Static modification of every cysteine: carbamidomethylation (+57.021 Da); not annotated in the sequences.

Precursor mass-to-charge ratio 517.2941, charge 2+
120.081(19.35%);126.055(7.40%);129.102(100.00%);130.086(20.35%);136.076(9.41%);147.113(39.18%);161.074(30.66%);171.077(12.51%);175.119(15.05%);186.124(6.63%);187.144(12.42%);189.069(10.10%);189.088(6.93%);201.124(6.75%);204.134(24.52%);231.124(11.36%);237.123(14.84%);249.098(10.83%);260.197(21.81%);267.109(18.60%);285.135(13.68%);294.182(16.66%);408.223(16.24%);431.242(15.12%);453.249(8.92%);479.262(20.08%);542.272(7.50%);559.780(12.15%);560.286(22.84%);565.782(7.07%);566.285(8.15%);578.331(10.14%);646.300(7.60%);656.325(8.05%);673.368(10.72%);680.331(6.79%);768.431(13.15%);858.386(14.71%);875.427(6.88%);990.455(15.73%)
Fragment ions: 147.113 -> y1; 260.197 -> y2; 768.431 -> y6; 453.249 -> y7(2+); 129.102 -> y1-H2O; 130.086 -> y1-NH3; 120.081 -> immonium F
Assignment: KHFFVDLK
Match confidence: almost certain, 99%
Modified residues: none
Bond coverage: 4 of 7
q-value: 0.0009
Neutral mass: 1032.574 Da

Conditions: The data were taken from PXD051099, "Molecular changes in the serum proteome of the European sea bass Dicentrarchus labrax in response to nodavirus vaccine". The material is from Dicentrarchus labrax. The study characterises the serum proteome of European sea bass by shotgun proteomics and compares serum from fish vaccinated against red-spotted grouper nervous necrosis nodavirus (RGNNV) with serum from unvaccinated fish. Serum proteins run briefly into SDS-PAGE, excised as a single band, trypsin digested; peptides separated by reverse-phase nanoLC (Vanquish Neo) and analysed label-free on an Orbitrap Exploris 480. Digested with trypsin. The data come from Orbitrap Exploris 480.